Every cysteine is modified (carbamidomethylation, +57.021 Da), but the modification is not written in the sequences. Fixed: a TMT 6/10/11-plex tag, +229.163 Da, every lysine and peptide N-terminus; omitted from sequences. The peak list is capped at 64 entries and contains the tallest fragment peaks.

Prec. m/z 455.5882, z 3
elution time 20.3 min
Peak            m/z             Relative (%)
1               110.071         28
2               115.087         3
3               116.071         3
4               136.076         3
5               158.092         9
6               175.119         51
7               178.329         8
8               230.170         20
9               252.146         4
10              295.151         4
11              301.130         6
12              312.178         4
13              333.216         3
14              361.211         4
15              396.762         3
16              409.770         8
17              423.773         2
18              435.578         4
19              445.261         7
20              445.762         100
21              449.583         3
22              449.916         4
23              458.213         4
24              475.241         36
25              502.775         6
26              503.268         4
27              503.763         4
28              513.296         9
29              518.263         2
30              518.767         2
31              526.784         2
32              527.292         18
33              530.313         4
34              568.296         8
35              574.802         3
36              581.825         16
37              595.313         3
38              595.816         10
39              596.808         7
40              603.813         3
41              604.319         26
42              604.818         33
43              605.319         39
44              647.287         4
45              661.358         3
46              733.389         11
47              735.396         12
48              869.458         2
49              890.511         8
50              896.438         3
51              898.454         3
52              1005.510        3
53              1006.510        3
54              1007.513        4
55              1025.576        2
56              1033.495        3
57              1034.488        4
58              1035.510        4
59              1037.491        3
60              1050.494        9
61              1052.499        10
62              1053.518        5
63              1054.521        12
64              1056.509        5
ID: MKGDYHR
Certainty: 0.99
Modifications: only the fixed ones
Formula: C54[13C]8H99N15[15N]2O15S
Calculated mass: 1363.7436 Da
Mass error: -0.6 ppm
Share of listed intensity explained: 52%
Backbone bonds with an ion: 5 of 6
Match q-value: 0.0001
Source protein: 14-3-3 protein epsilon (YWHAE, P62258)
Organism: Homo sapiens
Neutral mass: 1363.743 Da
What each peak is:
| m/z | ion |
|---|---|
| 175.119 | y(1) |
| 312.178 | y(2) |
| 475.241 | y(3) |
| 647.287 | y(5) |
| 502.775 | y(6)++ |
| 361.211 | b(1) |
| 890.511 | b(4) |
| 445.762 | b(4)++ |
| 527.292 | b(5)++ |
| 595.816 | b(6)++ |
| 158.092 | y(1)-NH3 |
| 295.151 | y(2)-NH3 |
| 458.213 | y(3)-NH3 |
| 333.216 | a(1) |
| 449.583 | prec-H2O+++ |
| 449.916 | prec-NH3+++ |
| 301.130 | internal YH |
| 530.313 | internal KGD |
| 110.071 | imm. H |
| 136.076 | imm. Y |
| 230.170 | cleaved tag |

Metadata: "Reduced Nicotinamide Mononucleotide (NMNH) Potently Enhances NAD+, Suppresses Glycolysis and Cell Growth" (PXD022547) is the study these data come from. Origin (species): Homo sapiens. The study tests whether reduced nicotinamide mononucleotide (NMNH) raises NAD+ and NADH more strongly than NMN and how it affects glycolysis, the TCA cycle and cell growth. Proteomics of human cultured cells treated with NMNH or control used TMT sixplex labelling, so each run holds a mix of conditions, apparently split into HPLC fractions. Sample details: material: cultured cells. The proteins underwent trypsin digestion. Acquisition: HCD on Orbitrap Fusion Lumos.